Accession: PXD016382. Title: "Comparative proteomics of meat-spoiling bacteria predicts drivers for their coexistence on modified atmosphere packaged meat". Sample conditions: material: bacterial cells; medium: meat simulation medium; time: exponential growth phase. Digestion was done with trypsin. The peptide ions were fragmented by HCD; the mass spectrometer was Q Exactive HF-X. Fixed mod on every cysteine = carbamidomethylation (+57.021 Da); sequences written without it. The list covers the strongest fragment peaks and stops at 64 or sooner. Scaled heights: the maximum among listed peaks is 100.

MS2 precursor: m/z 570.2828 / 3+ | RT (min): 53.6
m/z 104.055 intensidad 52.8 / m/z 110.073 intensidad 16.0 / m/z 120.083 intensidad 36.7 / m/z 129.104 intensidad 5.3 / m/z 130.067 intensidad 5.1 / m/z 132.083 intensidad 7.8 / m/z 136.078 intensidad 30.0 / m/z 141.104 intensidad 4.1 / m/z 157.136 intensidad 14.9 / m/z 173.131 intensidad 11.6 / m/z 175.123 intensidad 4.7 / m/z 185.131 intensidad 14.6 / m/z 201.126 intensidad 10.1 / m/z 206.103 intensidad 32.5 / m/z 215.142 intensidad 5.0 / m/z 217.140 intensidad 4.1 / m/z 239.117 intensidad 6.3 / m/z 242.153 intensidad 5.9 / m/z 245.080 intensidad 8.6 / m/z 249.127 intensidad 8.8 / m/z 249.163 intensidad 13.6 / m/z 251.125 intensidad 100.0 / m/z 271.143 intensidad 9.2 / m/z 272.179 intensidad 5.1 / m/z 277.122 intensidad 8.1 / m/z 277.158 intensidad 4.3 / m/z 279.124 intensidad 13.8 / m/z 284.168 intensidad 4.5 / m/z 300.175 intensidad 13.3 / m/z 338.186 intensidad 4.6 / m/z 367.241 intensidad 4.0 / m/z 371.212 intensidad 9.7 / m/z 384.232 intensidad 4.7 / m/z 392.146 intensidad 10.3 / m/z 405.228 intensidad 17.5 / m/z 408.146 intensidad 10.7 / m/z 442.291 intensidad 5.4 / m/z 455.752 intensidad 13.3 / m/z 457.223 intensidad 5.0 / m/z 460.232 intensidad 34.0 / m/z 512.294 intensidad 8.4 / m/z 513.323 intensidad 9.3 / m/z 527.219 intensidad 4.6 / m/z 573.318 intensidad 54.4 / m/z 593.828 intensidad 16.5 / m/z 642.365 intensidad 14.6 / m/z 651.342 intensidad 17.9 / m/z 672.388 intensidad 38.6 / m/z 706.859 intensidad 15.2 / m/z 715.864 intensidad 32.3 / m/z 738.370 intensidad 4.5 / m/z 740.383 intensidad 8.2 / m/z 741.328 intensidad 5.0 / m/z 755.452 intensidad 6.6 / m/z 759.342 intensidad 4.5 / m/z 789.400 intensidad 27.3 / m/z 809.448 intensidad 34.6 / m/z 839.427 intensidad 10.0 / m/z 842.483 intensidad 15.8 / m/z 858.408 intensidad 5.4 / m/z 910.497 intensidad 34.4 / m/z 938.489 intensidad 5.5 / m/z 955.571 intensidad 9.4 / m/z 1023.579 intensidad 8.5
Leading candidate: MFEDYLTHVIGNNR
Estimated probability: 99%
Lower-ranked matches: none
Formula: C75H113N21O23S | Calculated monoisotopic mass: 1707.8039 Da | Intensity explained: 69% | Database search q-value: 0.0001 | Source protein: Septation ring formation regulator EzrA (ezrA, A0AAW9JUH8) | Protein positions: 315-328 | Organism: Carnobacterium maltaromaticum
Matched peaks:
175.12 y1
460.23 y4
573.32 y5
672.39 y6
809.45 y7
405.23 y7^2
910.50 y8
455.75 y8^2
1023.58 y9
512.29 y9^2
593.83 y10^2
651.34 y11^2
715.86 y12^2
789.40 y13^2
706.86 y12-18^2
251.13 a2
215.14 internal LT
239.12 internal TH
245.08 internal ED
249.13 internal FE-28
249.16 internal YL-28
277.12 internal FE
277.16 internal YL
338.19 internal THV
384.23 internal VIGN
408.15 internal EDY
104.06 M immonium
110.07 H immonium
120.08 F immonium
136.08 Y immonium
Probably co-isolated: AILSLEAPIGR [z=2] - b2 185.13, y5 513.32, y6 642.37, y7 755.45, y8 842.48, y9 955.57